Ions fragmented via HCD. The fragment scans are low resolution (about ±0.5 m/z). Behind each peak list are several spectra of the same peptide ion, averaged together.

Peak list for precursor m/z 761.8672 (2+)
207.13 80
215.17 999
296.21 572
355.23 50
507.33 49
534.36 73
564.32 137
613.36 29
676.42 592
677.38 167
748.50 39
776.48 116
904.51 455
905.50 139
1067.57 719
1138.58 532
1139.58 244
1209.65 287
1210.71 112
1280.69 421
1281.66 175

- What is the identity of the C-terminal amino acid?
  Lysine [K].

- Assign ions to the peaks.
  y6 = 676.42, y8 +EV = 904.51, y9 +Y = 1067.57, y9++ = 534.36, y10 +A = 1138.58, y11 +A = 1209.65, y12 +A = 1280.69, b7 = 748.50, b3-H2O = 296.21, a2 = 215.17, y6 isotope = 677.38, y8 isotope = 905.50, y10 isotope = 1139.58, y11 isotope = 1210.71, y12 isotope = 1281.66

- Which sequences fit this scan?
  EIAAAYEVLGDEDK (secure)

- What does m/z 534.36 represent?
  The peak at m/z 534.36 belongs to y9++, i.e. the last 9 residues (YEVLGDEDK), charge 2+.